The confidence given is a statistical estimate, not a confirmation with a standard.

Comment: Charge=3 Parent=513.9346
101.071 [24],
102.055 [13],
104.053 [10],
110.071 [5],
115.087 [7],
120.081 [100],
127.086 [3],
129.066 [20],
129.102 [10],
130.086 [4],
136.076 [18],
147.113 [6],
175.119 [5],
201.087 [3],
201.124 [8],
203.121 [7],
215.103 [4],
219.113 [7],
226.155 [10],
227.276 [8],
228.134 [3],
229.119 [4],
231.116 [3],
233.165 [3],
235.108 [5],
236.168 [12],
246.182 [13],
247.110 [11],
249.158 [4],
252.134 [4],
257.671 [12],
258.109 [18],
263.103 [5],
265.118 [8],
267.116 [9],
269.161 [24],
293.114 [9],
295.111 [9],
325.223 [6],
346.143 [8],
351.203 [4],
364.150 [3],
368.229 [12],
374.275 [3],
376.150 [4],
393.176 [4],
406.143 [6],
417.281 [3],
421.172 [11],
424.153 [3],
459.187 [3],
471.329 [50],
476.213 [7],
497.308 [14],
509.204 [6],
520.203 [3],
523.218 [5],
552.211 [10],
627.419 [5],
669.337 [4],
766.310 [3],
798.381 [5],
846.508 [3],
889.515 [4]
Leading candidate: GAEYMVDFLPK[Carbamyl]VK
Confidence: probable
Runners-up: nothing close
Mods: carbamylation on K11 | Elemental formula: C71H110N16O20S | Precursor error: +1.1 ppm | Share of listed intensity explained: 70% | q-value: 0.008 | Observed mass: 1538.782 Da | Order not shown by the fragments: G1-A2
Matched peaks: [(147.113, "y1"), (246.182, "y2"), (417.281, "y3"), (257.671, "y4^2+"), (627.419, "y5"), (889.515, "y7"), (129.066, "b2"), (258.109, "b3"), (421.172, "b4"), (552.211, "b5"), (766.310, "b7"), (129.102, "y1-H2O"), (130.086, "y1-NH3"), (497.308, "y4-NH3"), (249.158, "y4-NH3^2+"), (101.071, "a2"), (393.176, "a4"), (201.087, "AE internal"), (203.121, "MV-CO internal"), (215.103, "VD internal"), (231.116, "MV internal"), (235.108, "DF-CO internal"), (263.103, "DF internal"), (265.118, "EY-CO internal"), (267.116, "YM-CO internal"), (269.161, "PK[Carbamyl] internal"), (293.114, "EY internal"), (295.111, "YM internal"), (346.143, "MVD internal"), (364.150, "AEY internal"), (368.229, "PK[Carbamyl]V internal"), (406.143, "EYM-H2O internal"), (424.153, "EYM internal"), (509.204, "YMVD internal"), (102.055, "E immonium"), (104.053, "M immonium"), (120.081, "F immonium"), (136.076, "Y immonium")]

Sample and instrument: The sample was digested using trypsin. Which fragmentation method? HCD.